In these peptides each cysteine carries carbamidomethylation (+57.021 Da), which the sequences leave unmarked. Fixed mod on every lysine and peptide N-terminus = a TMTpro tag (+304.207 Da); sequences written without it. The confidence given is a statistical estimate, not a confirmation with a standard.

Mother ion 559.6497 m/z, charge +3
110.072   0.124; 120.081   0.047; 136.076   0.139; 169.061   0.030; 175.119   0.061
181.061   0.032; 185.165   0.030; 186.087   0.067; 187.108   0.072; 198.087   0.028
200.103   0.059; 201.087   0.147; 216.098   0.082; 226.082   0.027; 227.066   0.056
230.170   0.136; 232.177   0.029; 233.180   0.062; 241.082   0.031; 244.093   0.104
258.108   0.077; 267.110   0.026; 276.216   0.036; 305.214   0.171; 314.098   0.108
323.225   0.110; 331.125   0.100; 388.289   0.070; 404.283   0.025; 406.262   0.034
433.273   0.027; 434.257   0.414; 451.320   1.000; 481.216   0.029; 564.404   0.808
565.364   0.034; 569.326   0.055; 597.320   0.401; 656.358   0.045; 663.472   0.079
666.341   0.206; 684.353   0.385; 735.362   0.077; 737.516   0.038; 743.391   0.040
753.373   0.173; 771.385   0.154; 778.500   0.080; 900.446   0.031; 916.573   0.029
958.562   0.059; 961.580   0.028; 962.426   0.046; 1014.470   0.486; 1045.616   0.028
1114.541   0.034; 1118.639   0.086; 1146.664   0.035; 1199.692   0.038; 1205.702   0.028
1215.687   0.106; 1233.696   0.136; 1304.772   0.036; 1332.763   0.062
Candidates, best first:
1) EYSSQDVIK | confident
Formula: C62[13C]14H123N13[15N]4O24
Theoretical neutral mass: 1675.9278 Da
Mass error: -0.3 ppm
Taxon: Python bivittatus
Measured neutral mass: 1675.927 Da
Matched peaks: 451.320: y1, 564.404: y2, 663.472: y3, 778.500: y4, 434.257: b1, 597.320: b2, 684.353: b3, 771.385: b4, 1014.470: b6, 666.341: b3-H2O, 753.373: b4-H2O, 406.262: a1, 569.326: a2, 656.358: a3, 743.391: a4, 198.087: internal-SQ-H2O, 216.098: internal-SQ, 244.093: internal-QD, 331.125: internal-SQD, 136.076: Imm-Y, 305.214: intact tag

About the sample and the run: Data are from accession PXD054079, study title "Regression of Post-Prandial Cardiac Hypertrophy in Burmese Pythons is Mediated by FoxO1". Origin (species): Python bivittatus. Proteins were cut into peptides with trypsin. The experiment used Q Exactive HF-X as its mass spectrometer. These are deconvoluted peaks, so an ion of higher charge, the precursor included, can appear at its 1+ m/z.